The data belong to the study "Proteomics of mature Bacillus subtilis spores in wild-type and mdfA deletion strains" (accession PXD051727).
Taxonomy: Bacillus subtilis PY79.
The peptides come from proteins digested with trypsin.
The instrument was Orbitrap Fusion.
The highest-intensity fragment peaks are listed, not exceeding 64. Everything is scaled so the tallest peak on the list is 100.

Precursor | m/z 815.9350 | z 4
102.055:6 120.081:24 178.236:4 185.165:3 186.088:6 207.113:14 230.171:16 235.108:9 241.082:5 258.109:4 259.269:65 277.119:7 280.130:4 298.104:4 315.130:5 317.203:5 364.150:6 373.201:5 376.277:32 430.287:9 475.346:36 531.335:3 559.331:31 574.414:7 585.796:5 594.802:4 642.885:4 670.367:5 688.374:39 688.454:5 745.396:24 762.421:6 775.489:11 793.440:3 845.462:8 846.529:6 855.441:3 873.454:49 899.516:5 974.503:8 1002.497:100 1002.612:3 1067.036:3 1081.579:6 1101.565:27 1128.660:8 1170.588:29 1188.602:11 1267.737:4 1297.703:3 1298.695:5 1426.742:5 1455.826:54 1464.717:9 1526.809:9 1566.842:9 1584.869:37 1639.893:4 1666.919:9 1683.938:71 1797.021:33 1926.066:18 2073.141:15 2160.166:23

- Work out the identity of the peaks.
  y1+: 376.277
y2+: 475.346
y3+: 574.414
y4+: 688.454
y5+: 775.489
y6+: 846.529
y9+: 1128.660
y10++: 642.885
y12+: 1455.826
y13+: 1584.869
y14+: 1683.938
y15+: 1797.021
y16+: 1926.066
y17+: 2073.141
y18+: 2160.166
b1+: 317.203
b2+: 430.287
b3+: 559.331
b4+: 688.374
b5+: 745.396
b6+: 873.454
b7+: 1002.497
b8+: 1101.565
b9+: 1188.602
b11+: 1464.717
b17++: 1067.036
y10-NH3+: 1267.737
y14-NH3+: 1666.919
b4-H2O+: 670.367
b6-H2O+: 855.441
b9-H2O+: 1170.588
a3+: 531.335
a6+: 845.462
a7+: 974.503
int GQ: 186.088
int SF-CO: 207.113
int SF: 235.108
int QE: 258.109
int FE: 277.119
int EGQ: 315.130
int SFE: 364.150
immonium E: 102.055
immonium F: 120.081
tag ion: 230.171

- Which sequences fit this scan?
  [+229.1629]-SLEEGQEVSFEIVEGNRGPQASNVVK[+229.1629] (prob. 0.99)

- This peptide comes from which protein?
  Cold shock protein CspD (cspD, P51777), residues 40 to 65.

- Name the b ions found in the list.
  b1, b2, b3, b4, b5, b6, b7, b8, b9, b11 and b17.

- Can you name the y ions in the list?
  y1, y2, y3, y4, y5, y6, y9, y10, y12, y13, y14, y15, y16, y17 and y18.